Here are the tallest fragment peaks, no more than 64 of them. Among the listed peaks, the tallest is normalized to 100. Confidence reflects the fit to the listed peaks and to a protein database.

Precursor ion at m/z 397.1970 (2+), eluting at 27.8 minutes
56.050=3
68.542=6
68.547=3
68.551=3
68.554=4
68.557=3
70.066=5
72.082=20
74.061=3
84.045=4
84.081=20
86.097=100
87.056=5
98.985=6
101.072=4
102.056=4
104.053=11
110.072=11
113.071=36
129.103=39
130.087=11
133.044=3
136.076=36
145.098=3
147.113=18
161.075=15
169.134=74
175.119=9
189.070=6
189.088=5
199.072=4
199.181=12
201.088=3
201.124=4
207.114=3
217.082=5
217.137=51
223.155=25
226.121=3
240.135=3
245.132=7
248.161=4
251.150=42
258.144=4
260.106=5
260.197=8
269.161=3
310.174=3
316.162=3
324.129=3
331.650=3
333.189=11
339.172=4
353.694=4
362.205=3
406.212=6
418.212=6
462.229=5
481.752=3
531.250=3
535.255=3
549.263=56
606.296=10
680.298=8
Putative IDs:
#1 LMSESAR [very strong, 98%]
Mods: none
Chemical formula: C31H56N10O12S
Calculated monoisotopic mass: 792.3800 Da
Mass error: -0.7 ppm
Share of listed intensity explained: 35%
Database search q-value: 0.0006
Fragment ions: 84.05 = immonium E-18; 86.10 = immonium L/I; 102.06 = immonium E; 104.05 = immonium M; 175.12 = y1; 217.14 = a2; 245.13 = b2; 316.16 = y3-17; 331.65 = y6-18^2+; 333.19 = y3; 462.23 = y4; 531.25 = y5-18; 549.26 = y5; 680.30 = y6
Looks chimeric with: GMAEMQK/2 at m/z 397.68, with 147.11 = y1; 189.07 = b2; 260.11 = b3; 406.21 = y3; 535.26 = y4; 606.30 = y5

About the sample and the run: This sample is of Staphylococcus aureus origin. Cytoplasmic protein extracts from cells grown 6 h, trypsin digestion, label-free spectral count nanoLC-MS/MS (TripleTOF 5600 or Q Exactive), in triplicate. Recorded for this sample: material: cytoplasmic proteins; method: label-free nanoLC-MS/MS. The proteins had been digested by trypsin.